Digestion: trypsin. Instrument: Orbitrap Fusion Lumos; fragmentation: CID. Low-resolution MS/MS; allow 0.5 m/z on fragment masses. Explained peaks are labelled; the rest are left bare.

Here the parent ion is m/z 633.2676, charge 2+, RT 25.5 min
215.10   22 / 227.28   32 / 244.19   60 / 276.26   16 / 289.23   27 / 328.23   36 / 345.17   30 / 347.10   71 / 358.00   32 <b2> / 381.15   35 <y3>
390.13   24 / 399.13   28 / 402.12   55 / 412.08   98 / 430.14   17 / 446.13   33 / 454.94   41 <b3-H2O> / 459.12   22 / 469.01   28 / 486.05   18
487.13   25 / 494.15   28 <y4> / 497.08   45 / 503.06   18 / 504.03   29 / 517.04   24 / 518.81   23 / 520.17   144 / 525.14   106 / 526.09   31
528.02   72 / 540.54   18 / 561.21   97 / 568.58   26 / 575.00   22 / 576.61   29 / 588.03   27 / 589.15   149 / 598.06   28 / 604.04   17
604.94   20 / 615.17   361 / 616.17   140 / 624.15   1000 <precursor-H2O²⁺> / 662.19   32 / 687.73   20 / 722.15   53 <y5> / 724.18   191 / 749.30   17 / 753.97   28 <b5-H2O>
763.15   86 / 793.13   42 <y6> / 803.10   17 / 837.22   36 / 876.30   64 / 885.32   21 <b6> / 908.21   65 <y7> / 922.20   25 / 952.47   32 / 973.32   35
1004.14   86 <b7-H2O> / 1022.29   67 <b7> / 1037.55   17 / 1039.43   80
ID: EC[+125.0477]DAC[+125.0477]LHPK
Conf.: confident, 99%
Other candidates: none found
Molecular formula: C53H80N14O18S2
Bond coverage: 6 of 8
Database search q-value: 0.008
Precursor neutral mass: 1264.521 Da